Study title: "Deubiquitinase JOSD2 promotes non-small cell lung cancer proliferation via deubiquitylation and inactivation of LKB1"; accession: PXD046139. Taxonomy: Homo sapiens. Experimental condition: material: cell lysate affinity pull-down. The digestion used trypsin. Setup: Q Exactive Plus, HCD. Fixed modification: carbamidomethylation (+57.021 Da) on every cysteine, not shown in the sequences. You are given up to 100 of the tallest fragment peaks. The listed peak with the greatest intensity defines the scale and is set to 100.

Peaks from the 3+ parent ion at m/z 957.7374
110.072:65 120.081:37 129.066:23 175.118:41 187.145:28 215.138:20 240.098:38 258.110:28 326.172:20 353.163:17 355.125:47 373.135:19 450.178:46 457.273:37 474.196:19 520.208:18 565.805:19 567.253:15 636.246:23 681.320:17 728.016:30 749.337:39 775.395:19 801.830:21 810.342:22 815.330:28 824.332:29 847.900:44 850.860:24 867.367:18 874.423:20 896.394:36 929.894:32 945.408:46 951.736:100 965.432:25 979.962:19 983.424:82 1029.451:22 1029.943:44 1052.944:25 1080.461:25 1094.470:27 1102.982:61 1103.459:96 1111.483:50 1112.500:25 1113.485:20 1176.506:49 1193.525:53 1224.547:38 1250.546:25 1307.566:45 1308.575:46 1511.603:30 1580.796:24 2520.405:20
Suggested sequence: EQDFFFELDAMDHLQSFIADCDR plus a sodium ion in place of a proton (+21.982 Da), site not determined, high
Fragment assignments: 110.07 [immonium H]; 120.08 [immonium F]; 175.12 [y1]; 240.10 [b2-H2O]; 258.11 [b2]; 355.13 [b3-H2O]; 373.14 [b3]; 450.18 [y3]; 520.21 [b4]; 636.25 [y5]; 681.32 [y11 2+]; 749.34 [y6]; 815.33 [y13 2+]; 824.33 [b13 2+]; 850.86 [y14 2+]; 896.39 [y7]; 951.74 [p-H2O 3+]; 965.43 [y8-H2O]; 983.42 [y8]; 1029.45 [y17 2+]; 1052.94 [b17-H2O 2+]; 1094.47 [y9-NH3]; 1102.98 [y18 2+]; 1111.48 [y9]; 1176.51 [y19 2+]; 1224.55 [y10]; 1307.57 [y21 2+]